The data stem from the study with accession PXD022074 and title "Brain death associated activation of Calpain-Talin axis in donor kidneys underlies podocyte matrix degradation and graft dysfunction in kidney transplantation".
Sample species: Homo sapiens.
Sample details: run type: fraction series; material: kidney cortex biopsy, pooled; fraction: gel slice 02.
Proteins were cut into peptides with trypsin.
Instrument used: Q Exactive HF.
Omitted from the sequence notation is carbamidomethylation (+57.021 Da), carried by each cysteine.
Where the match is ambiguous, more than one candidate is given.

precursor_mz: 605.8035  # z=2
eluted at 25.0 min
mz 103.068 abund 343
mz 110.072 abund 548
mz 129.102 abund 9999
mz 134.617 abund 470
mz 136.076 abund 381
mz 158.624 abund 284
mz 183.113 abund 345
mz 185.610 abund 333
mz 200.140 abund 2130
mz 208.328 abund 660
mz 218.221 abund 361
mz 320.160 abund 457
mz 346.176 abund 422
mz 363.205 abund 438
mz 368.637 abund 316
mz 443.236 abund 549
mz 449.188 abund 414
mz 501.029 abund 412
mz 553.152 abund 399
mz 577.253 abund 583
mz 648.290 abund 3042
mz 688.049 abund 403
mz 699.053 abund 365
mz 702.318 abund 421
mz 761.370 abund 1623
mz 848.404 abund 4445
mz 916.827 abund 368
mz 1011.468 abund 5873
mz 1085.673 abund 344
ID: AKYSIAQCGGR (confident)
Molecular formula: C50H83N17O16S; Calculated mass: 1209.5924 Da; Bonds covered: 6 of 10; From protein: Cubilin (CUBN, O60494); Protein's organism: Homo sapiens; Observed mass: 1209.592 Da
Ion assignments:
mz 103.068 abund 343 [unassigned]
mz 110.072 abund 548 [unassigned]
mz 129.102 abund 9999 [unassigned]
mz 134.617 abund 470 [unassigned]
mz 136.076 abund 381 [imm. Y]
mz 158.624 abund 284 [unassigned]
mz 183.113 abund 345 [b2-NH3]
mz 185.610 abund 333 [unassigned]
mz 200.140 abund 2130 [b2]
mz 208.328 abund 660 [unassigned]
mz 218.221 abund 361 [unassigned]
mz 320.160 abund 457 [unassigned]
mz 346.176 abund 422 [b3-NH3]
mz 363.205 abund 438 [b3]
mz 368.637 abund 316 [unassigned]
mz 443.236 abund 549 [unassigned]
mz 449.188 abund 414 [y4]
mz 501.029 abund 412 [unassigned]
mz 553.152 abund 399 [unassigned]
mz 577.253 abund 583 [y5]
mz 648.290 abund 3042 [y6]
mz 688.049 abund 403 [unassigned]
mz 699.053 abund 365 [unassigned]
mz 702.318 abund 421 [unassigned]
mz 761.370 abund 1623 [y7]
mz 848.404 abund 4445 [y8]
mz 916.827 abund 368 [unassigned]
mz 1011.468 abund 5873 [y9]
mz 1085.673 abund 344 [unassigned]